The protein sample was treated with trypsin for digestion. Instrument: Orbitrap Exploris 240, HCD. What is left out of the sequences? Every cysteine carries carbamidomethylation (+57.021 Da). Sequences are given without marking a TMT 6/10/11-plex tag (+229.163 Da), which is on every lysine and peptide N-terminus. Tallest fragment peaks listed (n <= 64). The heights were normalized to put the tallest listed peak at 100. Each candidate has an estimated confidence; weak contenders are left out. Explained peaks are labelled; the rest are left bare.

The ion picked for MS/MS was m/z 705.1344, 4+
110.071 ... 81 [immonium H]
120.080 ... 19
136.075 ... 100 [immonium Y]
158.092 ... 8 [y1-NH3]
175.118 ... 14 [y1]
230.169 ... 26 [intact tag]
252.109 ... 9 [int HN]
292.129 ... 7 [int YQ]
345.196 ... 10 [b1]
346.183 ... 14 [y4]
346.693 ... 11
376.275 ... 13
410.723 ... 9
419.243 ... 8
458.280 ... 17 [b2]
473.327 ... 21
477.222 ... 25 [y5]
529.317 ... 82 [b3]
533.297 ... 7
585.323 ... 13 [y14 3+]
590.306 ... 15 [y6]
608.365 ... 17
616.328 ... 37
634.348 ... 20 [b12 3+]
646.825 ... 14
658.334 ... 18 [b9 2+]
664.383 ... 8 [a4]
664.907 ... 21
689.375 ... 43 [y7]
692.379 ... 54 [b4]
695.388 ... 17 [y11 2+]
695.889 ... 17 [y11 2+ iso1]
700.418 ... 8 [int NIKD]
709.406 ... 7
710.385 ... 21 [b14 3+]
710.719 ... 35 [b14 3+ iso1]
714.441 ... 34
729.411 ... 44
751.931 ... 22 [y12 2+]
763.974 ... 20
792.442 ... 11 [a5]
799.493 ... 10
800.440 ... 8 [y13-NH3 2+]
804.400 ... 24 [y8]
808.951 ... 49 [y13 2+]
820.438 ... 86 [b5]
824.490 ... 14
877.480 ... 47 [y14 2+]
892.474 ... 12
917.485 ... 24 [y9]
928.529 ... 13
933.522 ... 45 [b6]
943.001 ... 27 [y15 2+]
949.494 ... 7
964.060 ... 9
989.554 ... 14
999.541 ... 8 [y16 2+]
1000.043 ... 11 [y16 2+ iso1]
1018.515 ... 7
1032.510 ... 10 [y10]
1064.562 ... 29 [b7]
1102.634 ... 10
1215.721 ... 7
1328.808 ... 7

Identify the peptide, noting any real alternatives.
  DIAYQLMHNIKDIDVIMGGGR [99%]